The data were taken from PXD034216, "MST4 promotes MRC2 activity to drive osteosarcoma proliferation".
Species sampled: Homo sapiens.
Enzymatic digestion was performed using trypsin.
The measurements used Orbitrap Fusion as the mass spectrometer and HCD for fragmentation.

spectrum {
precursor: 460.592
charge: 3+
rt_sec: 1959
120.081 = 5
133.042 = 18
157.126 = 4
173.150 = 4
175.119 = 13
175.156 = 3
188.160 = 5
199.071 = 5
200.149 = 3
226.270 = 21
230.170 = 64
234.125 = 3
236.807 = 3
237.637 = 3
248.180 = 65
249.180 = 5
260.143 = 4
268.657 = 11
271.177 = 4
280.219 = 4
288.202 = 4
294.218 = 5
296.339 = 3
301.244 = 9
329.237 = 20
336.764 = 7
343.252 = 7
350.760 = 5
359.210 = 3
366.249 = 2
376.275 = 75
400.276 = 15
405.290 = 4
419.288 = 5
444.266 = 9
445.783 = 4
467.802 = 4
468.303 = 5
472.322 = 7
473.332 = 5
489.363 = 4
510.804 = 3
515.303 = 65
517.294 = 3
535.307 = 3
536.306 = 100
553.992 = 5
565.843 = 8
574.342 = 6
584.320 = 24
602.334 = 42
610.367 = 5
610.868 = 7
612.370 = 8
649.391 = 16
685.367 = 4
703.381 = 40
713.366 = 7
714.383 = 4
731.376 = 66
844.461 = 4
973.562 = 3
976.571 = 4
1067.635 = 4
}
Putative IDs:
- [TMT6plex]-VADSELC[Carbamidomethyl]K[TMT6plex] (99%)
Formula: C53[13C]8H104N12[15N]2O19S
Protein's organism: Homo sapiens
Order taken from the database: none
Fragment assignments: 376.28 is y1, 536.31 is y2, 268.66 is y2(2+), 649.39 is y3, 329.24 is b1, 400.28 is b2, 515.30 is b3, 602.33 is b4, 731.38 is b5, 844.46 is b6, 260.14 is y2-17(2+), 584.32 is b4-18, 713.37 is b5-18, 301.24 is a1, 574.34 is a4, 703.38 is a5, 133.04 is immonium C(cam), 230.17 is tag ion